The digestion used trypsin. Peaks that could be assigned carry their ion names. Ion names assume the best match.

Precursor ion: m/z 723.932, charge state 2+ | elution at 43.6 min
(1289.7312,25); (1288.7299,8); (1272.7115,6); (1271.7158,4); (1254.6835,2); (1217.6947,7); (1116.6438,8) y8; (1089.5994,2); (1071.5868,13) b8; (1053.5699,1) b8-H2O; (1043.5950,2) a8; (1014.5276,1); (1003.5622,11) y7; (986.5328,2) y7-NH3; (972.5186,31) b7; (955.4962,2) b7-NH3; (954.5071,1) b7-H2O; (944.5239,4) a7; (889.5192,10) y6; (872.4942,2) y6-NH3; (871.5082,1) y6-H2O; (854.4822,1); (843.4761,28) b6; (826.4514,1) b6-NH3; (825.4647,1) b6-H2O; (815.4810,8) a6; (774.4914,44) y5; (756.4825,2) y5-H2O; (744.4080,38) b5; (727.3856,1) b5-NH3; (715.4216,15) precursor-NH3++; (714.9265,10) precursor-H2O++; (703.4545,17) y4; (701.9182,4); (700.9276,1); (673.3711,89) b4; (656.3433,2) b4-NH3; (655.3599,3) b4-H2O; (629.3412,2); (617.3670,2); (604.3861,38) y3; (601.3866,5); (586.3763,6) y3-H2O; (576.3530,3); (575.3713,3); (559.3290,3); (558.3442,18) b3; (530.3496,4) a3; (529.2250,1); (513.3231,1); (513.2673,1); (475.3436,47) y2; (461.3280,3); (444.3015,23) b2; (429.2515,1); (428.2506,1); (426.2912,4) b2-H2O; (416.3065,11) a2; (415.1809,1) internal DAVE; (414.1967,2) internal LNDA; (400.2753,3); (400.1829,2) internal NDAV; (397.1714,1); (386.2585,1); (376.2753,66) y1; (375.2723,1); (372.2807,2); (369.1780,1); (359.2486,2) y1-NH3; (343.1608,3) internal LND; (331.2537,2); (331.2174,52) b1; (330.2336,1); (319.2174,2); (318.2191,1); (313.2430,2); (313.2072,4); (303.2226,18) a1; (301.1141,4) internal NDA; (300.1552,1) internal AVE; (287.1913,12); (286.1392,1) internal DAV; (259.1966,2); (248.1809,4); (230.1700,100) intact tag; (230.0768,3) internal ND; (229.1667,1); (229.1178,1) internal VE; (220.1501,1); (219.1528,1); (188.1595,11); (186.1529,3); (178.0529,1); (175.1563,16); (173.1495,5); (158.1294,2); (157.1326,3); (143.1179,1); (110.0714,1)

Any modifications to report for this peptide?
Yes; a TMT 6/10/11-plex tag on the N-terminus and a TMT 6/10/11-plex tag on K9.

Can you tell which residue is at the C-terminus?
It is lysine (K).

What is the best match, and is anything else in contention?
{"[TMT6plex]-TLNDAVEVK[TMT6plex]": "very high"}

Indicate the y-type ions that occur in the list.
y1, y2, y3, y4, y5, y6, y7 and y8.

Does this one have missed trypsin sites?
Missed cleavages: none.